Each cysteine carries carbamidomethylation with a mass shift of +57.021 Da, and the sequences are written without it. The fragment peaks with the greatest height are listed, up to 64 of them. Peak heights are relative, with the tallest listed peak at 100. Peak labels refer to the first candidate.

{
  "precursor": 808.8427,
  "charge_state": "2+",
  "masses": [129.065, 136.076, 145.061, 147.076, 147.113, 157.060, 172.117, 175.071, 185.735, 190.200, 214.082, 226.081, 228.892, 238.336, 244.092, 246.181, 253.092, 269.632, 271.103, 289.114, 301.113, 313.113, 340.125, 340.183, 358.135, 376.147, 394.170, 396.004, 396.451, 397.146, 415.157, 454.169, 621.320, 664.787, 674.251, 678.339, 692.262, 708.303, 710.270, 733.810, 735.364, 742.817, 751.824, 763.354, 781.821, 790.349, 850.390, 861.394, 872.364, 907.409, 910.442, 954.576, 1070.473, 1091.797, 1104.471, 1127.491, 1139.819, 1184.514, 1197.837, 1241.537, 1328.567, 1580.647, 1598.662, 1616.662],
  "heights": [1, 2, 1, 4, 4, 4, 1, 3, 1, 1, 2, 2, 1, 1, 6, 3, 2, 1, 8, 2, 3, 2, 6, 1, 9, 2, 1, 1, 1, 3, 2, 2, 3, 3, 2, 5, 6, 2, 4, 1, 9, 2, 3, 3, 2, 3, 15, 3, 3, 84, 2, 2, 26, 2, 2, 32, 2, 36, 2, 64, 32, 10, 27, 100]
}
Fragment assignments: y1+ +K (147.113); y2+ +V (246.181); y7+ (621.320); y8+ +G (678.339); y9+ +G (735.364); y10+ +S[Formyl] (850.390); y11+ +G (907.409); y12+ +Y (1070.473); y13+ +G (1127.491); y14+ +G (1184.514); y15+ +G (1241.537); y16+ +S (1328.567); y16++ (664.787); y17++ +S (708.303); y18++ +S (751.824); b4+ (289.114); b5+ +S (376.147); b9+ (710.270); y18-H2O++ (742.817); b4-H2O+ (271.103); b5-H2O+ (358.135); b6-H2O+ (415.157); b9-H2O+ (692.262); internal GS (145.061); internal SS-CO (147.076); internal SS-H2O (157.060); internal SS (175.071); imm Y (136.076)
Sequences that fit:
  GGSSSGGGYGS[Formyl]GGGGSSSVK - 0.90
Chemical formula: C62H97N21O30
Calculated mass: 1615.6710 Da
Mass error: -0.1 ppm
Share of listed intensity explained: 64%
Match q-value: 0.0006
Precursor neutral mass: 1615.671 Da
Residues whose order the peaks leave open: G14-S18

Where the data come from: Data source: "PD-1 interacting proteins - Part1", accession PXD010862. Sample species: Mus musculus. Sample details: material: CD4+ effector T cells; extract: Strep-Tactin affinity purification of PD-1 complexes. Protease used: trypsin. The instrument was Orbitrap Fusion Lumos. Where isotope peaks gave a fragment's charge, it was converted to its singly charged m/z.